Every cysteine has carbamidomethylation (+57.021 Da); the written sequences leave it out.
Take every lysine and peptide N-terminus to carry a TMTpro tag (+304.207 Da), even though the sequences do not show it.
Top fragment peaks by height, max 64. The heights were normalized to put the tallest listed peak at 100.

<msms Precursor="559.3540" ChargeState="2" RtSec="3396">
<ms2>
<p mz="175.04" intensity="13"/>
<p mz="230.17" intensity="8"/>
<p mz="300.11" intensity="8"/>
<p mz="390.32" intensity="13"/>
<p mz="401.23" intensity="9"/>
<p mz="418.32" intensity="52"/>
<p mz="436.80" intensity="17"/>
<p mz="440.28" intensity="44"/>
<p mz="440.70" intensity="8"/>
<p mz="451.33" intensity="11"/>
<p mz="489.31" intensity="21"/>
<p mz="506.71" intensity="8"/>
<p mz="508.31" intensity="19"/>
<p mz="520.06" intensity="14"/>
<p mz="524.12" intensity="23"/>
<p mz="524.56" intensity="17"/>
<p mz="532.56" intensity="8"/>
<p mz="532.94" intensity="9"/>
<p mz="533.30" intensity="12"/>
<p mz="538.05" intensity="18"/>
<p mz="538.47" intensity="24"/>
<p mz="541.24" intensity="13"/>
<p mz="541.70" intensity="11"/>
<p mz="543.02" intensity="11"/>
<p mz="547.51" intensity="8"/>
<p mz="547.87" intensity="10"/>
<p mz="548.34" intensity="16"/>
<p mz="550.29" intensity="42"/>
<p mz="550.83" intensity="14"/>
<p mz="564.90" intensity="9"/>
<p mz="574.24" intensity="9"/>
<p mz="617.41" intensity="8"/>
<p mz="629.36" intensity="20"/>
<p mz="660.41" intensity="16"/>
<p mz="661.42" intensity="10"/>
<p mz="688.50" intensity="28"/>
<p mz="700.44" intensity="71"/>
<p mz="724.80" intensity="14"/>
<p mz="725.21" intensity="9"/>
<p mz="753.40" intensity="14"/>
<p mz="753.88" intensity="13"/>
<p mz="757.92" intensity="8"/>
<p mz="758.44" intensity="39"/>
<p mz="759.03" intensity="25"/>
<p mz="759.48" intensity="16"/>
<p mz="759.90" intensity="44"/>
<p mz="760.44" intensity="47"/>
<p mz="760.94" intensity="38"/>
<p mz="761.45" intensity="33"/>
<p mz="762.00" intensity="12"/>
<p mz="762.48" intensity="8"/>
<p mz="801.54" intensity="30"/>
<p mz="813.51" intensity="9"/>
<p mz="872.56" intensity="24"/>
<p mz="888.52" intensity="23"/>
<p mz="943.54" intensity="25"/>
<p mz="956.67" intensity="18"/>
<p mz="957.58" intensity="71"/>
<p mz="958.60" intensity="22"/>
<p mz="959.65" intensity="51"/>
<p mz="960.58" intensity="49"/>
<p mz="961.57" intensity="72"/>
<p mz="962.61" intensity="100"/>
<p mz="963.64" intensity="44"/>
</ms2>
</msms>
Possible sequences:
#1 IAGAAIAAR, 0.99
Bonds covered: 7 of 8 | Observed mass: 1116.693 Da | Order not shown by the fragments: G3-A4
Fragment assignments: 175.04 (y1), 629.36 (y7), 700.44 (y8), 418.32 (b1), 489.31 (b2), 617.41 (b4), 688.50 (b5), 801.54 (b6), 872.56 (b7), 943.54 (b8), 390.32 (a1), 660.41 (a5), 550.29 (prec-H2O++)

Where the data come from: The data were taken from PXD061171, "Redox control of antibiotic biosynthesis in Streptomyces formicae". Organism: Streptomyces formicae. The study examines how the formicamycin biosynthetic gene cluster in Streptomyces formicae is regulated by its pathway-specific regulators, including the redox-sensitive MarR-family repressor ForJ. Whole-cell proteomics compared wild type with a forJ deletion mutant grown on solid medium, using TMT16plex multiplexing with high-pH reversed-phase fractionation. Recorded for this sample: material: whole-cell biomass; medium: SFM agar; time: 5 days growth. The digest was prepared with trypsin. Setup: Orbitrap Eclipse, CID. MS2 resolution: low (0.5 m/z tolerance).